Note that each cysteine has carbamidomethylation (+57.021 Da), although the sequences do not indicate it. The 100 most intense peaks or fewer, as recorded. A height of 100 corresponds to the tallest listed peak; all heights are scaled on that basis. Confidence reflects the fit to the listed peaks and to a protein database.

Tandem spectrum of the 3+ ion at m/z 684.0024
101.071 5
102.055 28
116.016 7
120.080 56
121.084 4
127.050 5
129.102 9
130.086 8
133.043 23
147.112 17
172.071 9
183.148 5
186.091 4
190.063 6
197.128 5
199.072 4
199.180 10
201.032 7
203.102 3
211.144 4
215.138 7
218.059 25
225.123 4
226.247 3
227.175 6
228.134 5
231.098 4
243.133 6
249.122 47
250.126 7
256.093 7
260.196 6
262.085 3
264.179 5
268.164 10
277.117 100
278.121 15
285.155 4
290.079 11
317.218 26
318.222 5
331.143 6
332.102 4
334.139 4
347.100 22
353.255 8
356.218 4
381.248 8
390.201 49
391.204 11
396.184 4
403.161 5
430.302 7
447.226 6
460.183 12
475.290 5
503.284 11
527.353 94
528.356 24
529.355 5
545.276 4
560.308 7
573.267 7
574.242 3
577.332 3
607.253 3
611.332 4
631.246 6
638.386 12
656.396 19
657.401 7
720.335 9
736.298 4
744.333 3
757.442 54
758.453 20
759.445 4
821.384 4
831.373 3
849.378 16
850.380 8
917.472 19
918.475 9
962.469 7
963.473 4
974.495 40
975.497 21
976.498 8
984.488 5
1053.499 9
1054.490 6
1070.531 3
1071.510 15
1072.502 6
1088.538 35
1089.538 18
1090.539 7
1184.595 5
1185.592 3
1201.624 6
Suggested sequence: FELLGCELNGCTEPLGLK, confident, 99%
Molecular formula: C89H144N22O29S2
Precursor error: -2.8 ppm
Explained intensity: 87%
Bonds covered: 16 of 17
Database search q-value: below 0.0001
Residues whose order the peaks leave open: F1-E2
Labelled peaks: 147.112 = y1, 260.196 = y2, 317.218 = y3, 430.302 = y4, 527.353 = y5, 264.179 = y5^2, 656.396 = y6, 757.442 = y7, 917.472 = y8, 974.495 = y9, 1088.538 = y10, 1201.624 = y11, 277.117 = b2, 390.201 = b3, 503.284 = b4, 560.308 = b5, 720.335 = b6, 849.378 = b7, 962.469 = b8, 129.102 = y1-18, 130.086 = y1-17, 638.386 = y6-18, 1070.531 = y10-18, 1071.510 = y10-17, 1184.595 = y11-17, 831.373 = b7-18, 249.122 = a2, 475.290 = a4, 821.384 = a7, 172.071 = int NG, 183.148 = int PL-28, 190.063 = int GC-28, 199.180 = int LL-28, 203.102 = int TE-28, 211.144 = int PL, 215.138 = int EL-28, 218.059 = int GC, 225.123 = int EL-18, 227.175 = int LL, 228.134 = int LN, 231.098 = int TE, 243.133 = int EL, 262.085 = int CT, 268.164 = int PLG, 285.155 = int LNG, 290.079 = int CE, 331.143 = int LGC, 332.102 = int NGC, 347.100 = int GCE, 356.218 = int ELL, 381.248 = int PLGL, 403.161 = int CEL, 460.183 = int LGCE, 102.055 = E immonium, 120.080 = F immonium, 133.043 = C(cam) immonium, 121.084 = F immonium iso1, 250.126 = a2 iso1, 278.121 = b2 iso1, 318.222 = y3 iso1, 391.204 = b3 iso1, 528.356 = y5 iso1, 529.355 = y5 iso2, 657.401 = y6 iso1, 850.380 = b7 iso1, 918.475 = y8 iso1, 963.473 = b8 iso1, 975.497 = y9 iso1, 976.498 = y9 iso2, 1089.538 = y10 iso1, 1090.539 = y10 iso2, 1185.592 = y11-17 iso1

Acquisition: The digestion used trypsin. The instrument in this experiment was Orbitrap Exploris 480.